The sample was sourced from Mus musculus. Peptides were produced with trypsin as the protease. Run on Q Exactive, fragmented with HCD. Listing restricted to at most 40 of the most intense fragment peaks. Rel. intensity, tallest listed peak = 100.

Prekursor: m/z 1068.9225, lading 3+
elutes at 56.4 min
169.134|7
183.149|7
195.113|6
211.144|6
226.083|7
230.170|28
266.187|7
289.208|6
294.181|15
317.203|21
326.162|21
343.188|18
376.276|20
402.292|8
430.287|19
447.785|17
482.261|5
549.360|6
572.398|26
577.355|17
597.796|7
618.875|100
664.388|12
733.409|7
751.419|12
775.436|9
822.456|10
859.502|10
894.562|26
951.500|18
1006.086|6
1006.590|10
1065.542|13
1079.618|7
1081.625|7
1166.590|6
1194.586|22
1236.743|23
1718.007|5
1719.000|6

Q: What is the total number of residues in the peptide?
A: Number of residues: 25.

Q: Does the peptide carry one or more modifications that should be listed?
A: Yes, list a TMT 6/10/11-plex tag on the N-terminus, deamidation on N17 and a TMT 6/10/11-plex tag on K25.

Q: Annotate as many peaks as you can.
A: [(183.149, "internal PL-CO"), (195.113, "internal PP"), (211.144, "internal PL"), (230.170, "intact tag"), (289.208, "a1"), (294.181, "internal PPV"), (317.203, "b1"), (343.188, "internal WR"), (376.276, "y1"), (402.292, "a2"), (430.287, "b2"), (447.785, "y6++"), (482.261, "internal PLVGN[+0.9840]"), (549.360, "a3"), (572.398, "y3"), (577.355, "b3"), (618.875, "y8++"), (664.388, "b4"), (733.409, "b5-H2O"), (751.419, "b5"), (822.456, "b6"), (859.502, "y13++"), (894.562, "y6"), (951.500, "b7"), (1006.086, "y16++"), (1006.590, "y16++ isotope"), (1065.542, "b8"), (1166.590, "a9"), (1194.586, "b9"), (1236.743, "y8"), (1718.007, "y13"), (1719.000, "y13 isotope")]

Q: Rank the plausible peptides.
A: [+229.1629]-SLFSSAENEPPVPLVGN[+0.9840]WRPPQPVK[+229.1629]
Conf.: 99%

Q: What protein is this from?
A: Carbonic anhydrase 3 (Ca3, P16015), residues 227 to 251.

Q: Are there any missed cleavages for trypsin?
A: It has none.

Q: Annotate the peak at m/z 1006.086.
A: m/z 1006.086 is labelled y16++, which refers to the last 16 residues (PPVPLVGNWRPPQPVK), charge 2+.

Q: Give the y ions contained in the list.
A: y1, y3, y6, y8, y13 and y16.